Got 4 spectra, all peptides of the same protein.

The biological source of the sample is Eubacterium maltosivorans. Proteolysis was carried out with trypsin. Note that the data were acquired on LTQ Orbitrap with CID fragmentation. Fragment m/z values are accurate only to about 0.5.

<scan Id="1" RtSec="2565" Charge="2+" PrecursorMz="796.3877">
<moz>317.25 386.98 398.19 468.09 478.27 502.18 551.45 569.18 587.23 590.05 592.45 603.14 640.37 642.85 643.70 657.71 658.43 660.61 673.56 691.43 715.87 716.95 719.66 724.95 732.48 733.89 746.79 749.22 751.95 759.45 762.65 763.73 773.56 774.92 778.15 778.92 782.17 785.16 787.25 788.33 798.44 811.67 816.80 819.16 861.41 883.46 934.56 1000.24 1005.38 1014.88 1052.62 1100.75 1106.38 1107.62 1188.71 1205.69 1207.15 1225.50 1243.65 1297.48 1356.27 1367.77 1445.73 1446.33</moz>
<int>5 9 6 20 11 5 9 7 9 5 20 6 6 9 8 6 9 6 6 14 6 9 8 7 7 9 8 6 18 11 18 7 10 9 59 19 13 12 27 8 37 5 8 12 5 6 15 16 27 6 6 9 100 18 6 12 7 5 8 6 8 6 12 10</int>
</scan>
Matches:
* VEGTVTADQVNEAMK (99%)
What each peak is:
  468.09 y8^2 or b5-H2O
  478.27 y4
  569.18 b6-H2O
  587.23 b6
  592.45 y5
  640.37 b7-H2O
  658.43 b7
  691.43 y6
  773.56 b8
  787.25 parent-H2O^2
  883.46 b9-H2O
  934.56 y8
  1005.38 y9
  1106.38 y10
  1188.71 y11-NH3
  1205.69 y11
  1225.50 b12-H2O
  1243.65 b12
  1445.73 b14

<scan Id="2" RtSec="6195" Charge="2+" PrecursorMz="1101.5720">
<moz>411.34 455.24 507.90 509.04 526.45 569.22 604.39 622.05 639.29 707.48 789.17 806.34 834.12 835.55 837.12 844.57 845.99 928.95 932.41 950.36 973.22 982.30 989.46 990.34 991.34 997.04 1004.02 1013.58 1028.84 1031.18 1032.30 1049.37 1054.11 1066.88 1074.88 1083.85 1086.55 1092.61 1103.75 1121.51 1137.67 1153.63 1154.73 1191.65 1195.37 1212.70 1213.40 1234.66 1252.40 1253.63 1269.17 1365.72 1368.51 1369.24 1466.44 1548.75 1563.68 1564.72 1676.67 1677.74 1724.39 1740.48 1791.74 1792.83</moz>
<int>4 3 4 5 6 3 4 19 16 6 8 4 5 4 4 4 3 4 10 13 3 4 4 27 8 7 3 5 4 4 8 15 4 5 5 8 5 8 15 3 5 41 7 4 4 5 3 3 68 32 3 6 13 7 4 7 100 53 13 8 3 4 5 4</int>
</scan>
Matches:
* APAGNDLPTIVYGVNEETLTK (99%)
What each peak is:
  509.04 b6-NH3
  622.05 b7-NH3
  639.29 b7
  834.12 y7
  837.12 b9
  932.41 b10-H2O
  950.36 b10
  990.34 y9
  991.34 y9+i
  1032.30 b11-NH3
  1049.37 b11
  1092.61 parent-H2O^2
  1153.63 y10
  1154.73 y10+i
  1195.37 b12-NH3
  1252.40 y11
  1365.72 y12
  1368.51 b14
  1563.68 y14
  1564.72 y14+i
  1676.67 y15
  1677.74 y15+i
  1791.74 y16
  1792.83 y16+i

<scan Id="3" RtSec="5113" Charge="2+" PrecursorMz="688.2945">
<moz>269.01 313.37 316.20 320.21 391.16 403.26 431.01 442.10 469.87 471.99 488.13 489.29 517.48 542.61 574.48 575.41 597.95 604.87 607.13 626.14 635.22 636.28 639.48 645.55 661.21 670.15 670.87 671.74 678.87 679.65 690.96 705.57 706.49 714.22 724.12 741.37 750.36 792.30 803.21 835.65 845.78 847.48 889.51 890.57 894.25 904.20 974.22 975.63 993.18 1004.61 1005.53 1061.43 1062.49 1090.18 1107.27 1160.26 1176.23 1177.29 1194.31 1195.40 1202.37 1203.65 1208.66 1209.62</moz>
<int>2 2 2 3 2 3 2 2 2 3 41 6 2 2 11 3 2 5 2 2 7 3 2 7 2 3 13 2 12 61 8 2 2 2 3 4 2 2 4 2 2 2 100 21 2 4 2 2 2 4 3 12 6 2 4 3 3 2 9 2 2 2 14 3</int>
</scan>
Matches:
* VVSWYDNENSY (99%)
What each peak is:
  471.99 b4
  635.22 b5
  636.28 b5+i
  679.65 parent-H2O^2
  724.12 y6-NH3
  750.36 b6
  904.20 y7
  993.18 b8
  1107.27 b9
  1160.26 y9-NH3
  1194.31 b10
  1195.40 b10+i

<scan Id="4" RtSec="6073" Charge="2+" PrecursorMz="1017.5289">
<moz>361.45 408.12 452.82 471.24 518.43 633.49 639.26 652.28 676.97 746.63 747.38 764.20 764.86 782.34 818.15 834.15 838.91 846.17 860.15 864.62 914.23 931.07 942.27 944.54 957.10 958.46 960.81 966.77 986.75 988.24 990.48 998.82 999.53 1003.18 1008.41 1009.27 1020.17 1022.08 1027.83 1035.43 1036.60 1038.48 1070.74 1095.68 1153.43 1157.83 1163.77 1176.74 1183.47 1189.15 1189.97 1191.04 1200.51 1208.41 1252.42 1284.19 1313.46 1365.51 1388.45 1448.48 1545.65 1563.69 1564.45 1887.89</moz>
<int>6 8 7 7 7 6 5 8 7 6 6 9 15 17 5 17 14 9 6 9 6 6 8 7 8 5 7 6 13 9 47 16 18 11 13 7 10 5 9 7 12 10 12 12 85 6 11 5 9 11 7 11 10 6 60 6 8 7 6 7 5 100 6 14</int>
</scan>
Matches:
* AGNDLPTIVYGVNEETLTK (99%)
What each peak is:
  471.24 b5
  652.28 b7-NH3
  764.20 b8-H2O
  782.34 b8
  834.15 y7
  838.91 y15^2
  990.48 y9
  1008.41 parent-H2O^2
  1153.43 y10
  1183.47 b12-NH3
  1200.51 b12
  1252.42 y11
  1365.51 y12
  1545.65 y14-H2O
  1563.69 y14
  1887.89 b18

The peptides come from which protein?
Glyceraldehyde-3-phosphate dehydrogenase (gap, A0A4P9CD46).

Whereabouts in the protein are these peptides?
APAGNDLPTIVYGVNEETLTK (123-143), AGNDLPTIVYGVNEETLTK (125-143), VEGTVTADQVNEAMK (251-265), VVSWYDNENSY (312-322).

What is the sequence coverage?
Residue count: 47 covered of 337 total (14%).